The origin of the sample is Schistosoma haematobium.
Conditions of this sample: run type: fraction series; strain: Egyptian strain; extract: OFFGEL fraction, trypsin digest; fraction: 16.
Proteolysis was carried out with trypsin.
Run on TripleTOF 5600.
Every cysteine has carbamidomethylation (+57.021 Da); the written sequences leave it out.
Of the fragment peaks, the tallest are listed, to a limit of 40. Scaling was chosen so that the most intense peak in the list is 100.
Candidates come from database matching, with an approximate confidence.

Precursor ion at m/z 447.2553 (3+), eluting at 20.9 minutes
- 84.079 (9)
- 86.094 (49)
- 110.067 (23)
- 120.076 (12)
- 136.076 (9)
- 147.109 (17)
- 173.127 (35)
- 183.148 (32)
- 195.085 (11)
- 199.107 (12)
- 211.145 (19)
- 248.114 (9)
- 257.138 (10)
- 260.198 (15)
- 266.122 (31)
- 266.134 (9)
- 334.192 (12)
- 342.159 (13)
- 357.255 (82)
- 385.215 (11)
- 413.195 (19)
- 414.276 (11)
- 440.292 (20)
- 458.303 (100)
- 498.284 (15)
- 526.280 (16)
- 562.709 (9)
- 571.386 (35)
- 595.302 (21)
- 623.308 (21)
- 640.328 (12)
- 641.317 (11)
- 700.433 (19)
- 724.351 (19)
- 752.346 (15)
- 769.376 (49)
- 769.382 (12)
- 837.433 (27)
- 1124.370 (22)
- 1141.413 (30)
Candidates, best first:
  AGHFLNEITPIK, low
  AGHFINEITPIK, low
Fragment ions, assuming the first: y1 147.109; y2 260.198; y3 357.255; y4 458.303; y5 571.386; y6 700.433; b3 266.122; b4 413.195; b5 526.280; b6 640.328; b7 769.376; y4-H2O 440.292; b3-H2O 248.114; b6-NH3 623.308; b7-NH3 752.346; a5 498.284; PI-CO internal 183.148; GH internal 195.085; TP internal 199.107; PI internal 211.145; GHF internal 342.159; immonium K-NH3 84.079; immonium L/I 86.094